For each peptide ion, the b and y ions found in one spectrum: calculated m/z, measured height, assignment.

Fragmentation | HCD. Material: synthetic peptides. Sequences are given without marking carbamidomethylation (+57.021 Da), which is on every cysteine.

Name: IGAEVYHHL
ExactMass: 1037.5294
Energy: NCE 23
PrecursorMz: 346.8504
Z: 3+
[132.10, 3] [y_1] [136.08, 5] [imm. Y] [171.11, 4] [b_2] [269.16, 23] [y_2] [285.15, 3] [y_4²⁺]
[334.68, 6] [y_5²⁺] [371.19, 3] [b_4] [399.20, 20] [y_6²⁺] [406.22, 17] [y_3] [434.72, 17] [y_7²⁺]
[454.22, 7] [b_8²⁺] [463.23, 100] [y_8²⁺] [569.28, 35] [y_4] [668.35, 27] [y_5] [797.39, 17] [y_6]

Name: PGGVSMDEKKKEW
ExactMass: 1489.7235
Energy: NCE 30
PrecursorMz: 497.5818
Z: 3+
[155.08, 21] [b_2] [205.10, 10] [y_1] [212.10, 13] [b_3] [311.17, 7] [b_4] [334.14, 2] [y_2]
[359.72, 6] [y_5²⁺] [398.20, 3] [b_5] [424.24, 18] [y_6²⁺] [451.21, 2] [b_9²⁺] [462.23, 7] [y_3]
[481.75, 5] [y_7²⁺] [547.27, 7] [y_8²⁺] [579.30, 2] [b_11²⁺] [590.33, 8] [y_4] [590.79, 57] [y_9²⁺]
[640.32, 12] [y_10²⁺] [643.82, 3] [b_12²⁺] [644.27, 5] [b_7] [668.83, 100] [y_11²⁺] [697.34, 32] [y_12²⁺]
[718.42, 4] [y_5] [847.47, 4] [y_6] [962.49, 6] [y_7] [1093.53, 2] [y_8] [1180.57, 3] [y_9]

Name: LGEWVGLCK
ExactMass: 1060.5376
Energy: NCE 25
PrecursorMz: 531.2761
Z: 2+
[147.11, 7] [y_1] [171.11, 36] [b_2] [288.66, 2] [y_5²⁺] [300.16, 36] [b_3] [307.14, 21] [y_2]
[381.70, 4] [y_6²⁺] [420.23, 7] [y_3] [446.22, 8] [y_7²⁺] [474.73, 3] [y_8²⁺] [477.25, 100] [y_4]
[486.23, 19] [b_4] [576.32, 62] [y_5] [585.30, 15] [b_5] [642.32, 3] [b_6] [755.41, 3] [b_7]
[762.40, 63] [y_6] [891.44, 28] [y_7] [915.44, 2] [b_8] [948.46, 68] [y_8]

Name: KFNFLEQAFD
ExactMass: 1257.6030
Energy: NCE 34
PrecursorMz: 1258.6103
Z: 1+
[276.17, 21] [b_2] [281.11, 13] [y_2] [352.15, 5] [y_3] [390.21, 61] [b_3] [480.21, 12] [y_4]
[537.28, 69] [b_4] [609.25, 4] [y_5] [650.37, 100] [b_5] [722.34, 4] [y_6] [779.41, 90] [b_6]
[869.40, 2] [y_7] [907.47, 51] [b_7] [978.50, 66] [b_8] [1125.57, 31] [b_9]

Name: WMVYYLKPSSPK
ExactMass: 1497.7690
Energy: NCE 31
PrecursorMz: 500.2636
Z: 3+
[147.11, 8] [y_1] [244.17, 25] [y_2] [258.14, 12] [y_5²⁺] [318.13, 11] [b_2] [322.19, 5] [y_6²⁺]
[331.20, 7] [y_3] [378.73, 2] [y_7²⁺] [417.20, 3] [b_3] [418.23, 5] [y_4] [460.27, 24] [y_8²⁺]
[515.28, 100] [y_5] [541.80, 51] [y_9²⁺] [580.26, 1] [b_4] [591.33, 40] [y_10²⁺] [643.38, 29] [y_6]
[656.85, 47] [y_11²⁺] [676.84, 1] [b_11²⁺] [756.46, 26] [y_7] [919.52, 27] [y_8] [1082.59, 21] [y_9]
[1181.66, 2] [y_10]

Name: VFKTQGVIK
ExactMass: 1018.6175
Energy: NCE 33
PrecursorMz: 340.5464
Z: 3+
[147.11, 80] [y_1] [247.14, 2] [b_2] [260.20, 45] [y_2] [359.27, 6] [y_3] [387.25, 17] [y_7²⁺]
[416.29, 35] [y_4] [544.35, 14] [y_5] [645.39, 100] [y_6] [661.37, 7] [b_6] [773.49, 17] [y_7]

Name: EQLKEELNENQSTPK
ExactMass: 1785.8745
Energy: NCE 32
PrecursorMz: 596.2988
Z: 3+
[147.11, 12] [y_1] [244.17, 100] [y_2] [258.11, 20] [b_2] [345.21, 24] [y_3] [371.19, 2] [b_3]
[432.25, 32] [y_4] [435.73, 1] [b_7²⁺] [459.22, 3] [y_8²⁺] [560.30, 32] [y_5] [614.30, 6] [b_10²⁺]
[628.33, 5] [b_5] [674.35, 66] [y_6] [708.85, 16] [y_12²⁺] [757.37, 23] [b_6] [765.39, 18] [y_13²⁺]
[803.39, 45] [y_7] [820.89, 4] [b_14²⁺] [870.46, 8] [b_7] [917.43, 43] [y_8] [984.50, 5] [b_8]
[1030.52, 5] [y_9] [1113.54, 1] [b_9] [1159.56, 3] [y_10] [1288.60, 5] [y_11]

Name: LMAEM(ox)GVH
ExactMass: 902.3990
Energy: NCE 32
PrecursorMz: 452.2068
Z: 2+
[156.08, 84] [y_1] [245.13, 29] [b_2] [255.15, 12] [y_2] [312.17, 23] [y_3] [316.17, 4] [b_3]
[459.20, 30] [y_4] [588.24, 18] [y_5] [659.28, 100] [y_6] [790.32, 31] [y_7]

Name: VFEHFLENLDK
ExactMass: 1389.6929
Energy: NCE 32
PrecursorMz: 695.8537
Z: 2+
[147.11, 44] [y_1] [247.14, 42] [b_2] [262.14, 58] [y_2] [375.22, 16] [y_3] [376.19, 7] [b_3]
[489.27, 28] [y_4] [508.26, 100] [y_8²⁺] [513.25, 29] [b_4] [572.79, 27] [y_9²⁺] [618.31, 27] [y_5]
[646.32, 60] [y_10²⁺] [660.31, 32] [b_5] [731.39, 54] [y_6] [773.40, 18] [b_6] [878.46, 89] [y_7]
[902.44, 23] [b_7] [1015.52, 48] [y_8] [1016.48, 34] [b_8] [1129.57, 10] [b_9] [1144.56, 35] [y_9]
[1244.59, 12] [b_10] [1291.63, 5] [y_10]

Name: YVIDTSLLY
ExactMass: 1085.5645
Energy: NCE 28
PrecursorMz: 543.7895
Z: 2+
[182.08, 100] [y_1] [263.14, 9] [b_2] [295.17, 24] [y_2] [376.22, 4] [b_3] [491.25, 5] [b_4]
[592.30, 4] [b_5] [679.33, 15] [b_6] [792.41, 19] [b_7] [824.44, 2] [y_7] [905.50, 9] [b_8]

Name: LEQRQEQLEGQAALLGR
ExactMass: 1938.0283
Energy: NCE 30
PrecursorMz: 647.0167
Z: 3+
[175.12, 6] [y_1] [232.14, 17] [y_2] [243.13, 28] [b_2] [345.22, 24] [y_3] [371.19, 4] [b_3]
[392.70, 9] [b_6²⁺] [456.73, 33] [b_7²⁺] [458.31, 36] [y_4] [513.27, 13] [b_8²⁺] [527.29, 7] [b_4]
[529.35, 70] [y_5] [577.79, 10] [b_9²⁺] [600.38, 81] [y_6] [606.30, 4] [b_10²⁺] [655.35, 10] [b_5]
[670.33, 19] [b_11²⁺] [705.85, 10] [b_12²⁺] [728.44, 21] [y_7] [784.39, 33] [b_6] [784.93, 5] [y_14²⁺]
[785.46, 100] [y_8] [848.96, 22] [y_15²⁺] [912.45, 57] [b_7] [913.48, 34] [y_16²⁺] [914.51, 54] [y_9]
[1025.54, 23] [b_8] [1027.59, 17] [y_10] [1154.58, 12] [b_9] [1211.60, 8] [b_10] [1339.66, 2] [b_11]

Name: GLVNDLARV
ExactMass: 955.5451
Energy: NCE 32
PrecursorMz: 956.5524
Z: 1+
[171.11, 5] [b_2] [270.18, 7] [b_3] [274.19, 7] [y_2] [345.22, 9] [y_3] [384.22, 2] [b_4]
[458.31, 100] [y_4] [499.25, 16] [b_5] [573.34, 9] [y_5] [612.34, 7] [b_6] [683.37, 5] [b_7]
[687.38, 5] [y_6] [786.45, 5] [y_7] [839.47, 27] [b_8]

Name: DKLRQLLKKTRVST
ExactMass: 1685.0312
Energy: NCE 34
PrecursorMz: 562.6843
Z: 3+
[120.07, 32] [y_1] [207.10, 6] [y_2] [244.13, 11] [b_2] [257.16, 2] [b_4²⁺] [321.19, 11] [b_5²⁺]
[346.21, 16] [y_6²⁺] [357.21, 5] [b_3] [377.73, 30] [b_6²⁺] [410.26, 33] [y_7²⁺] [434.27, 16] [b_7²⁺]
[462.27, 11] [y_4] [466.80, 8] [y_8²⁺] [498.32, 19] [b_8²⁺] [513.31, 10] [b_4] [523.34, 23] [y_9²⁺]
[612.89, 2] [b_10²⁺] [641.37, 12] [b_5] [665.42, 8] [y_11²⁺] [690.94, 5] [b_11²⁺] [691.41, 100] [y_6]
[721.96, 38] [y_12²⁺] [754.46, 27] [b_6] [783.99, 2] [b_13²⁺] [819.50, 53] [y_7] [867.54, 33] [b_7]
[932.59, 10] [y_8] [995.64, 11] [b_8]

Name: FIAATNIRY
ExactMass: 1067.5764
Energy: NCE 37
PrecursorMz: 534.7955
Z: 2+
[182.08, 2] [y_1] [261.16, 33] [b_2] [332.20, 9] [b_3] [338.18, 5] [y_2] [451.27, 4] [y_3]
[565.31, 6] [y_4] [666.36, 14] [y_5] [737.39, 21] [y_6] [808.43, 100] [y_7] [921.52, 5] [y_8]